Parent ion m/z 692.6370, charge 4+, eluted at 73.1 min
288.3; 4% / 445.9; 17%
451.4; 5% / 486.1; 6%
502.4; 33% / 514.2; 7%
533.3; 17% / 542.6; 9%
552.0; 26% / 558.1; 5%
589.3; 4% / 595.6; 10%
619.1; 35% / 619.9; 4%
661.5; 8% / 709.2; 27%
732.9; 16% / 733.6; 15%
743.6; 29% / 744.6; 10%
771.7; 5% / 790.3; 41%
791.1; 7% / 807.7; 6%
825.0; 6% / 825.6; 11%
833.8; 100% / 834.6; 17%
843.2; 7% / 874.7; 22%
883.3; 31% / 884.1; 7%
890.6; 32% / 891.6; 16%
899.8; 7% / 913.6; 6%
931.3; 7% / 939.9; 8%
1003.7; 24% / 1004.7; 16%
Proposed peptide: (itraq8)-EVPIFLVSNLDPLLHDFPELR
Confidence: secure
Next best: none
Chemical formula: C123[13C]7H203N30[15N]O35; Monoisotopic mass: 2766.5263 Da; Explained intensity: 74%; Bond coverage: 12 of 20; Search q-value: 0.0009; From protein: Immunity-related GTPase family M protein (Irgm, Q6AYC2)
Assigned peaks: 833.8 [y14(2+)], 790.3 [y13(2+)], 619.1 [y10(2+)], 502.4 [b6(2+)], 890.6 [b5], 883.3 [y15(2+)], 743.6 [b4], 709.2 [b10(2+)], 552.0 [b7(2+)], 1003.7 [b6], 533.3 [b2], 891.6 [b5+i], 1004.7 [b6+i], 732.9 [y12(2+)], 595.6 [b8(2+)], 744.6 [b4+i], 939.9 [y16(2+)], 661.5 [y5], 913.6 [y7], 288.3 [y2]

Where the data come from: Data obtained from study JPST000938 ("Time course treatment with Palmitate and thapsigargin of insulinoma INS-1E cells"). The analysed material came from Rattus rattus. The proteins were cleaved with trypsin. Fragment spectra were generated by CID and measured on LTQ Orbitrap Velos. Fragments were measured at unit resolution, so match them within 0.5 m/z.